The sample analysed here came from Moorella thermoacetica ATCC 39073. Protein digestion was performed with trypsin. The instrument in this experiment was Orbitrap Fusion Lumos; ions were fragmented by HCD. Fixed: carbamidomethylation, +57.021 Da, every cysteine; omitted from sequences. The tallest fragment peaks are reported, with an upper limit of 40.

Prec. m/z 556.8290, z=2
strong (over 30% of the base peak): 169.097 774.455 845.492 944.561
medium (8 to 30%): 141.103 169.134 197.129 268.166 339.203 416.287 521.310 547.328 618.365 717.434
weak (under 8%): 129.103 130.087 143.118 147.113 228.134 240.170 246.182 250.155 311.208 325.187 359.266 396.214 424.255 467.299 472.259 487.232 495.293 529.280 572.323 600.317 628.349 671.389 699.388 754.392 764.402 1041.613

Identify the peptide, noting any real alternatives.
{"APVAGVAMGLVK": 0.99}

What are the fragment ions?
y(1)-H2O 129.10
y(1)-NH3 130.09
a(2) 141.10
y(1) 147.11
b(2) 169.10
internal PV-CO 169.13
internal PV 197.13
internal VAG 228.13
a(3) 240.17
y(2) 246.18
b(3)-H2O 250.16
b(3) 268.17
a(4) 311.21
internal PVAG 325.19
b(4) 339.20
y(3) 359.27
y(4) 416.29
internal PVAGV 424.26
a(6) 467.30
b(6) 495.29
y(11)²⁺ 521.31
y(5) 547.33
y(6) 618.37
y(7) 717.43
b(9) 754.39
y(8) 774.46
y(9) 845.49
y(10) 944.56
y(11) 1041.61

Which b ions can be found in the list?
b2, b3, b4, b6 and b9.

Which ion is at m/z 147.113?
What appears at m/z 147.113 is y(1), namely the last residue (K), charge 1+.